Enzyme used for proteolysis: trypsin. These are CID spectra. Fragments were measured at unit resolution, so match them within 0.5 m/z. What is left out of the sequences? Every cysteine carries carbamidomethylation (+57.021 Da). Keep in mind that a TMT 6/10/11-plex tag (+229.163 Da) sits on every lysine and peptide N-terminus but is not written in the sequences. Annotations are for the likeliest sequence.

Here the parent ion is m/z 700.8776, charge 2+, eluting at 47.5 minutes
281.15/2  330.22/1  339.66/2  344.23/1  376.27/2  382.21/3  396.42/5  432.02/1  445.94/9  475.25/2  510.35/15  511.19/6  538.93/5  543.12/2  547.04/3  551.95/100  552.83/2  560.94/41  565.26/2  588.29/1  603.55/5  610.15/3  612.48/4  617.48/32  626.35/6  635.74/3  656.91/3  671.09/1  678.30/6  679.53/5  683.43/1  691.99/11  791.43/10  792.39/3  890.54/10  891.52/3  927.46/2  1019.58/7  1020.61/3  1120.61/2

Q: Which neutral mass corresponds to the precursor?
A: 1399.741 Da, obtained as 2 × (m/z − 1.00728).

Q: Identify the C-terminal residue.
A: M = methionine.

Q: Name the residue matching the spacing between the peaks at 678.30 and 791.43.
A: Between the peaks lies a gap of 113.13, matching leucine or isoleucine (L/I), for which the residue mass is 113.08.

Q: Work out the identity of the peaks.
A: y2 281.15, y3 382.21, y4 511.19, y5 610.15, b3 565.26, b4 678.30, b5 791.43, b5^2+ 396.42, b6 890.54, b6^2+ 445.94, b7 1019.58, b7^2+ 510.35, b8 1120.61, b8^2+ 560.94, b9^2+ 626.35, b8-H2O^2+ 551.95, b9-H2O^2+ 617.48, precursor-H2O^2+ 691.99, b5 isotope 792.39, b6 isotope 891.52, b7 isotope 1020.61

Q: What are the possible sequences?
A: PTHIIVETMM
Assignment confidence: confident

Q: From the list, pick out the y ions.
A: y2, y3, y4 and y5.

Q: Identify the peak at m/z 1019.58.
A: What appears at m/z 1019.58 is b7, namely the first 7 residues (PTHIIVE), charge 1+.

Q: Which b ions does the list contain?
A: b3, b4, b5, b6, b7, b8 and b9.

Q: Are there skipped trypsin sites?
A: No.